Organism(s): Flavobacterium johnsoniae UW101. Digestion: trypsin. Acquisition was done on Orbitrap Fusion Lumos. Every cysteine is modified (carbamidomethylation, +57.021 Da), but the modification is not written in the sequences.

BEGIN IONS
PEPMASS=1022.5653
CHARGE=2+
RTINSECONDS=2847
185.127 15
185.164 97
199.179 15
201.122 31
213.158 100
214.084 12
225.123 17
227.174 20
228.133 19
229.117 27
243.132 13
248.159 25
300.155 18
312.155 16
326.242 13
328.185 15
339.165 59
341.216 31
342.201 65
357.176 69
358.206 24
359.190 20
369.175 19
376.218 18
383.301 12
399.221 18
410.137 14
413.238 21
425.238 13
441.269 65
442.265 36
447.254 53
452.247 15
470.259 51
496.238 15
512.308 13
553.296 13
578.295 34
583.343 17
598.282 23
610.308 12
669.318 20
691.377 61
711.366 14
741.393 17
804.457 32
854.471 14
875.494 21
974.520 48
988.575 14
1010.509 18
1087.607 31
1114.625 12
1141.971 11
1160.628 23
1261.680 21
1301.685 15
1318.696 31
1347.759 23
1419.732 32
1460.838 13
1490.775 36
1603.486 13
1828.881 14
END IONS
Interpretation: VILDIATGTGDLAILMAQTK, very strong, 99%
Share of listed intensity explained: 59%
From protein: Demethylmenaquinone methyltransferase (menG, A5FJX1)
Protein positions: 60-79
Species: Flavobacterium johnsoniae
Labelled peaks: [(248.159, "y2"), (376.218, "y3"), (447.254, "y4"), (578.295, "y5"), (691.377, "y6"), (804.457, "y7"), (875.494, "y8"), (988.575, "y9"), (1160.628, "y11"), (1261.680, "y12"), (1318.696, "y13"), (1419.732, "y14"), (1490.775, "y15"), (213.158, "b2"), (326.242, "b3"), (441.269, "b4"), (358.206, "y3-H2O"), (359.190, "y3-NH3"), (1301.685, "y13-NH3"), (185.164, "a2"), (185.127, "internal IA"), (199.179, "internal IL-CO"), (201.122, "internal LD-CO"), (227.174, "internal IL"), (229.117, "internal LD"), (300.155, "internal DIA"), (342.201, "internal ILD"), (357.176, "internal GDLA"), (413.238, "internal LDIA")]